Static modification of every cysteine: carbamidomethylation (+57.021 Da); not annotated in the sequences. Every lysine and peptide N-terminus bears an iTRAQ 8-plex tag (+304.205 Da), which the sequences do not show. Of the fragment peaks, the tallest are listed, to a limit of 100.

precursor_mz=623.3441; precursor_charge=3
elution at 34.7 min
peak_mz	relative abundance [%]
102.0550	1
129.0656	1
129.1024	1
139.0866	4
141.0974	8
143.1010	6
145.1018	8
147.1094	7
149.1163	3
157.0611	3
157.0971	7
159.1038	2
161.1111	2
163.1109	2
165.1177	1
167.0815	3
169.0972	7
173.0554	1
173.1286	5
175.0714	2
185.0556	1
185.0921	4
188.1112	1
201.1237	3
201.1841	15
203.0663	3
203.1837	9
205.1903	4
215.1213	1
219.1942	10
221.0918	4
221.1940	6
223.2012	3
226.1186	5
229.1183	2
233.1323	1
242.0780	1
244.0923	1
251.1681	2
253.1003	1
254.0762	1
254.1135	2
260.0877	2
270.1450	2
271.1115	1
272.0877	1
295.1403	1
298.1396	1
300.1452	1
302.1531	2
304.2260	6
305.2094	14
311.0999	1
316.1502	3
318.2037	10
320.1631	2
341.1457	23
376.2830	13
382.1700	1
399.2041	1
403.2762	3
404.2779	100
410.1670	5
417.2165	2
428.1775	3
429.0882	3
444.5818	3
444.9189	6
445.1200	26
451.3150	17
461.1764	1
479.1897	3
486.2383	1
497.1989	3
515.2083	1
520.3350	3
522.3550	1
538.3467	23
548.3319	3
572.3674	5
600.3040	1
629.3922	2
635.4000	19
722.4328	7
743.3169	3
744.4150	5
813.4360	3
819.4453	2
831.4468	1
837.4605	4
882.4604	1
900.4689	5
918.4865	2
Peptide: VPAGDSSLDSPSK
Certainty: 0.99
Other candidates: none
Modified residues: only the fixed ones
Intensity explained: 62%
Cleavages seen: 11 of 12
Stretches of unproven order: P2-A3
Ions assigned: y1 (451.3150), y2 (538.3467), y3 (635.4000), y3(2+) (318.2037), y4 (722.4328), y5 (837.4605), b1 (404.2779), b3 (572.3674), b4 (629.3922), b5 (744.4150), b6 (831.4468), b7 (918.4865), y2-18 (520.3350), y5-18 (819.4453), b6-18 (813.4360), b7-18 (900.4689), a1 (376.2830), internal AG (129.0656), internal SS-18 (157.0611), internal SP-28 (157.0971), internal SP-18 (167.0815), internal PA (169.0972), internal GD (173.0554), internal SL-28 (173.1286), internal SS (175.0714), internal DS-18 (185.0556), internal SP (185.0921), internal SL (201.1237), internal DS (203.0663), internal PAG (226.1186), internal LD (229.1183), internal GDS-18 (242.0780), internal AGD (244.0923), internal GDS (260.0877), internal SLD-18 (298.1396), internal SLD (316.1502), internal PAGD (341.1457), internal PAGDS (428.1775), internal PAGDSS (515.2083), cleaved tag (305.2094)

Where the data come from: The sample was prepared from Rattus rattus. Sample conditions: material: INS-1E insulinoma cells; strain: INS-1E. The digestion used trypsin. Spectra were recorded on LTQ Orbitrap Velos using HCD fragmentation.